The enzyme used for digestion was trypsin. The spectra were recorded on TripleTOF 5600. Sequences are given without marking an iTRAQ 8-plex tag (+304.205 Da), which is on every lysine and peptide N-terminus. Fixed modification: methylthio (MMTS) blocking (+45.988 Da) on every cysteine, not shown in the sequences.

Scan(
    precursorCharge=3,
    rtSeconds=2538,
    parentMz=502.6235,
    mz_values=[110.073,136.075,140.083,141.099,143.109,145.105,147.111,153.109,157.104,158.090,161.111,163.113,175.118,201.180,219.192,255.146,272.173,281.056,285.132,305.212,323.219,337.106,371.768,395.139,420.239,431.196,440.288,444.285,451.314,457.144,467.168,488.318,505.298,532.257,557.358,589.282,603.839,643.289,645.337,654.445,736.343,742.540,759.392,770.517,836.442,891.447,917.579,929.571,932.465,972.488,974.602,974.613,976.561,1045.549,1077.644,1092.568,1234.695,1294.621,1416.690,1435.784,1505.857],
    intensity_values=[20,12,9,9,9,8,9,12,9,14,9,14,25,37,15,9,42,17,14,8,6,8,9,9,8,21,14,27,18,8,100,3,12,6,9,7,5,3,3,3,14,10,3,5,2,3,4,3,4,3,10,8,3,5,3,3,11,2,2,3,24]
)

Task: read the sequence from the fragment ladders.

Neutral mass 1504.849 Da (precursor m/z 502.6235, 3+).

y ladder from the C-terminus, baseline water + proton = 19.018:
y1 175.118: +156.100 = R
y2 272.173: +97.055 = P
y4 532.257: +260.084 = tentatively E + M, order unknown
y5 589.282: +57.025 = G
y6 736.343: +147.061 = F
y8 932.465: +196.122 = tentatively P + V, order unknown
y9 1045.549: +113.084 = L/I
MH+ minus the last y ion: 460.31 = R with the terminal +304.21

Here is the b series, read from the N-terminus and starting from a proton (1.007):
b? 770.517: +769.510 = residues left unassigned
b? 917.579: +147.062 = F
b? 974.613: +57.034 = G
b? 1234.695: +260.082 = tentatively E + M, order unknown
How far from the last b ion to MH+ minus water? 253.15 = tentatively P + R, order unknown

That gives RL(196.122 Da)FG(260.082 Da)PR; these steps do not settle the rest. Leu and Ile weigh the same, so both are written L.

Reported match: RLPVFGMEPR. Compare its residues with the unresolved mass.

The gap of 196.122 is PV, calculated 196.121.
The gap of 260.082 is ME, calculated 260.083.
The peptide's calculated mass is 1504.849 Da.

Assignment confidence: 99%
Explained peaks:
- y1, 175.118
- y2, 272.173
- y4, 532.257
- y5, 589.282
- y6, 736.343
- y8, 932.465
- y9, 1045.549
- b4, 770.517
- b5, 917.579
- b6, 974.613
- b8, 1234.695
- y1-NH3, 158.090
- y2-NH3, 255.146
- precursor, 1505.857
- tag ion, 305.212